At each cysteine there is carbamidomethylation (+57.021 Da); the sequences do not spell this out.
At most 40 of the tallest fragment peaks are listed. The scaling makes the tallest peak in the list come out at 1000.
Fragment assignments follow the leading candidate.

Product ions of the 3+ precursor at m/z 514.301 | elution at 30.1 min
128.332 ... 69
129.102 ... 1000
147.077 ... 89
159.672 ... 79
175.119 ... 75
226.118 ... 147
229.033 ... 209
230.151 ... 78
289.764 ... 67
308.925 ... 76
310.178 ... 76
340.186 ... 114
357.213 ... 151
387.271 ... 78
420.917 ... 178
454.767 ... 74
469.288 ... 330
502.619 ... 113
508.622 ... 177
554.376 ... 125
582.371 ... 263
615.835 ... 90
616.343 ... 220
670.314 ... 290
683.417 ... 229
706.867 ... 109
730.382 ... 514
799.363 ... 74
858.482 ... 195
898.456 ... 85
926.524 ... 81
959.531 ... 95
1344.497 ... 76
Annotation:
y1	175.119
y3	387.271
y5	616.343
y6	730.382
y7	858.482
y8	959.531
b5	469.288
b6	582.371
b7	683.417
b9-NH3++	454.767
a6	554.376
precursor-NH3+++	508.622
internal AAIT	357.213
Sequences that fit:
1) RVAAAITKNNDLVR (secure, 99%)
Modifications: none; Calculated monoisotopic mass: 1539.8845 Da; Share of listed intensity explained: 45%; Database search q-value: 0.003; Protein match: Tropomodulin-2 (TMOD2, Q9NZR1); Location: 329-342; Species: Homo sapiens; Measured neutral mass: 1539.881 Da; Specificity: one end was not made by the enzyme; Stretches of unproven order: R1-A5, N10-D11, L12-V13

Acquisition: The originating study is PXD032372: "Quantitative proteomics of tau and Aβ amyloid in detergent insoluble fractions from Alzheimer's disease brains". Taxonomy: Homo sapiens. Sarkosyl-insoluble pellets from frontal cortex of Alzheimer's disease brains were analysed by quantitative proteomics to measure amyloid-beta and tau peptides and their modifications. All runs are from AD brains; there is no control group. Sample conditions: material: frontal cortex; clinical group: Alzheimer's disease. The protease here was Lys-N. MS2 spectra: HCD, acquired on Orbitrap Eclipse.